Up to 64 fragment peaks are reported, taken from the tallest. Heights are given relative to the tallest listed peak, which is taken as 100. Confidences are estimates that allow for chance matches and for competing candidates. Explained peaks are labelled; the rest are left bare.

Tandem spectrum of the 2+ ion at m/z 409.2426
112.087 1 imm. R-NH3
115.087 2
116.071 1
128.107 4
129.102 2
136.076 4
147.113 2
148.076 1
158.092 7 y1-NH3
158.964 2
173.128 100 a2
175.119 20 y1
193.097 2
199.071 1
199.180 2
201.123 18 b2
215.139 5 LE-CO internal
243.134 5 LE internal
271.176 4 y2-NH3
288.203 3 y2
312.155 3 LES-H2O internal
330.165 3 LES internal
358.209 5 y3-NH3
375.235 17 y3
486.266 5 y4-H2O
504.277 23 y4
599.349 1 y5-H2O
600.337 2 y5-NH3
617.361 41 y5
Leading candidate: SLLESLR (confident)
Mods: none; Elemental formula: C35H64N10O12; Error: +0.2 ppm; Intensity explained: 91%; Bond coverage: 5 of 6; Measured neutral mass: 816.471 Da

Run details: The sample originates from Rattus norvegicus. Sample conditions: method: nanoLC-MS/MS, data-dependent acquisition, label-free. The sample was digested using trypsin.